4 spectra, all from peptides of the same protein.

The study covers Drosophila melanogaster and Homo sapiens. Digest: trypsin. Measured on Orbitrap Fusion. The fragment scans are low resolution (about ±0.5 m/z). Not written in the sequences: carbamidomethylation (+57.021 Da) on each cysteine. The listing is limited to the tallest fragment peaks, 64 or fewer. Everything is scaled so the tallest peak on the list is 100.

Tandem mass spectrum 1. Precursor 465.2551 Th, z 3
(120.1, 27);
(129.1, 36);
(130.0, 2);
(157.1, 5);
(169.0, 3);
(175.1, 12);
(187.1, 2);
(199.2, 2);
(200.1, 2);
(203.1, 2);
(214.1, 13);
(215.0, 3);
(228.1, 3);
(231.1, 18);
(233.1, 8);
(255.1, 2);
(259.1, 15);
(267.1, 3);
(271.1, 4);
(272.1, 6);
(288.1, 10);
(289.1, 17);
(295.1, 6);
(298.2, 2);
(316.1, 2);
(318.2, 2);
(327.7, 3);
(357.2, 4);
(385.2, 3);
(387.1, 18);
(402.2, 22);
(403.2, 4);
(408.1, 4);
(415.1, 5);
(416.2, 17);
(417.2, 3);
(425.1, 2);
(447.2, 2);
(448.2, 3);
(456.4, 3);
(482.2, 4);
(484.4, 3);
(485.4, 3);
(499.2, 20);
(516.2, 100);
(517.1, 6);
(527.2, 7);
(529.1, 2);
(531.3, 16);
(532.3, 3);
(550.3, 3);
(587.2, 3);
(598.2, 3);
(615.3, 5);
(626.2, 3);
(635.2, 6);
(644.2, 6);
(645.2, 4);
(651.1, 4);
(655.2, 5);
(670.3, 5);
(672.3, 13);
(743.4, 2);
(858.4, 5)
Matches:
- FM(+15.99)LQDVIDLRK (confidence 99%)
Identified fragments: 120.1: imm(F), 129.1: y1-H2O+, 267.1: a2+, 295.1: b2+, 408.1: b3+, 416.2: y3+, 417.2: y3+ isotope, 531.3: y4+, 532.3: y4+ isotope, 550.3: y9++, 644.2: y5+, 651.1: b5+, 743.4: y6+, 858.4: y7+

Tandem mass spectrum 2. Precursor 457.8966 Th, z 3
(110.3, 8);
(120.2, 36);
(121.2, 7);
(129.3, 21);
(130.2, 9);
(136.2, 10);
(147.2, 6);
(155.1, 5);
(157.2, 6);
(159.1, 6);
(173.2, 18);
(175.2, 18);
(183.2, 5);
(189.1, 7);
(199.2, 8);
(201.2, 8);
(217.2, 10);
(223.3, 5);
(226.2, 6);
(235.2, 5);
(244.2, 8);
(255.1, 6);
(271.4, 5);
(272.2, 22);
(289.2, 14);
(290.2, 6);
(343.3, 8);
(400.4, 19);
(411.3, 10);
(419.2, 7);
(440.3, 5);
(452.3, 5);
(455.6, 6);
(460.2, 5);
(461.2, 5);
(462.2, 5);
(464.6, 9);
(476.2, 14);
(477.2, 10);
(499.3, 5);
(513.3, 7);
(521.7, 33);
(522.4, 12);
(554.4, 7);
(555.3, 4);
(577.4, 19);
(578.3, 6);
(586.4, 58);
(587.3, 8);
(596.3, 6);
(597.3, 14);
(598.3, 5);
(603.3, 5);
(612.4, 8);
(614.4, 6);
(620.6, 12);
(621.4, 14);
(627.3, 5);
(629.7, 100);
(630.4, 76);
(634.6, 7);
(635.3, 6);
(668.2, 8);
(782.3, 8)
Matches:
- LSENENAWRPR (confidence 99%)
Identified fragments: 159.1: imm(W), 173.2: a2+, 175.2: y1+, 183.2: b2-H2O+, 201.2: b2+, 255.1: y2-NH3+, 272.2: y2+, 343.3: y5++, 400.4: y6++, 411.3: y3-NH3+, 464.6: y7++, 521.7: y8++, 577.4: y9-H2O++, 586.4: y9++, 597.3: y4-NH3+, 598.3: y4-NH3+ isotope, 614.4: y4+, 629.7: y10++

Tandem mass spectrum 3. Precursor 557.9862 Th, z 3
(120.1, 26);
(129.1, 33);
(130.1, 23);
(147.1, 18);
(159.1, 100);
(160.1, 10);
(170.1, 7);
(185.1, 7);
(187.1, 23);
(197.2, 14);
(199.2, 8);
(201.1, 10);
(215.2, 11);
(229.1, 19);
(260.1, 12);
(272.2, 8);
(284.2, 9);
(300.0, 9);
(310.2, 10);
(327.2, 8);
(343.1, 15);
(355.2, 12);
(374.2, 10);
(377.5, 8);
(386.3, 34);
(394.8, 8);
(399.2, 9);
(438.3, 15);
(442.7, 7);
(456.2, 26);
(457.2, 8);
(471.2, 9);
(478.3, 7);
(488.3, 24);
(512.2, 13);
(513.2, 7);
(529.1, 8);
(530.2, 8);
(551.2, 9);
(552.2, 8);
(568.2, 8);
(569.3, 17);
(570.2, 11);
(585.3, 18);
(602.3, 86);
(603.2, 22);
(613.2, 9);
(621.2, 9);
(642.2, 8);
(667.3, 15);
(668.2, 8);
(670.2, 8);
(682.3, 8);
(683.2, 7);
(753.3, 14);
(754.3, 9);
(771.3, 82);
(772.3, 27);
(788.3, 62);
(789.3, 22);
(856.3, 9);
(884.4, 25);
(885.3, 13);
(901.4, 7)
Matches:
- KILTISDLWNNNLK (confidence 99%)
Identified fragments: 129.1: y1-H2O+, 147.1: y1+, 159.1: imm(W), 260.1: y2+, 327.2: a3+, 355.2: b3+, 374.2: y3+, 386.3: b7++, 394.8: y6++, 438.3: b4-H2O+, 456.2: b4+, 457.2: b4+ isotope, 471.2: y4-NH3+, 488.3: y4+, 569.3: b5+, 585.3: y5-NH3+, 602.3: y5+, 603.2: y5+ isotope, 771.3: b7+, 788.3: y6+, 789.3: y6+ isotope, 884.4: b8+ or y7-NH3+, 901.4: y7+

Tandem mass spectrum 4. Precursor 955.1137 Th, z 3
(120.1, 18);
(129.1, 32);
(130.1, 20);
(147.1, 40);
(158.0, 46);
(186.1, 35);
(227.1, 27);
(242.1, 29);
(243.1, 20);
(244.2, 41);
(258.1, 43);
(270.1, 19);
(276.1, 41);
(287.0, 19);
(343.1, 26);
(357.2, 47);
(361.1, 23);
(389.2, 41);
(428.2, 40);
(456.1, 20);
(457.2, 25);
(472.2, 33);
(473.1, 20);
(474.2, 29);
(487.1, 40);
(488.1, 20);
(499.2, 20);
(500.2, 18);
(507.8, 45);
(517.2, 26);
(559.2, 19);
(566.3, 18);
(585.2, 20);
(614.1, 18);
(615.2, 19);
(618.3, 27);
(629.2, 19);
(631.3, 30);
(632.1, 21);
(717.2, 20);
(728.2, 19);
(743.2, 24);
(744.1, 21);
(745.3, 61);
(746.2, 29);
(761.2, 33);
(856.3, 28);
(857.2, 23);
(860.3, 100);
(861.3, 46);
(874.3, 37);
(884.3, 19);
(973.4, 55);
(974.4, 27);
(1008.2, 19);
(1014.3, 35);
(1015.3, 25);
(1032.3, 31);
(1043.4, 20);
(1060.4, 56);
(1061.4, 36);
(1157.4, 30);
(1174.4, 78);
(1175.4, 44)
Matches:
- NATDETEISAMALQDVNSLDNNQIEK (confidence 99%)
Identified fragments: 129.1: y1-H2O+, 147.1: y1+, 158.0: a2+, 186.1: b2+, 270.1: b3-NH3+, 276.1: y2+, 287.0: b3+, 389.2: y3+, 487.1: y8++, 499.2: y4-H2O+, 517.2: y4+, 614.1: b6-H2O+ or y5-NH3+, 615.2: b6-NH3+, 631.3: y5+, 728.2: y6-NH3+, 743.2: b7-H2O+, 745.3: y6+, 746.2: y6+ isotope, 761.2: b7+, 856.3: b8-H2O+, 860.3: y7+, 861.3: y7+ isotope, 874.3: b8+, 973.4: y8+, 974.4: y8+ isotope, 1014.3: b10-H2O+, 1015.3: b10-H2O+ isotope, 1032.3: b10+, 1060.4: y9+, 1061.4: y9+ isotope, 1174.4: y10+, 1175.4: y10+ isotope

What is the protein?
Eukaryotic translation initiation factor 4G1, isoform B (eIF4G1, A8DZ29, Drosophila melanogaster).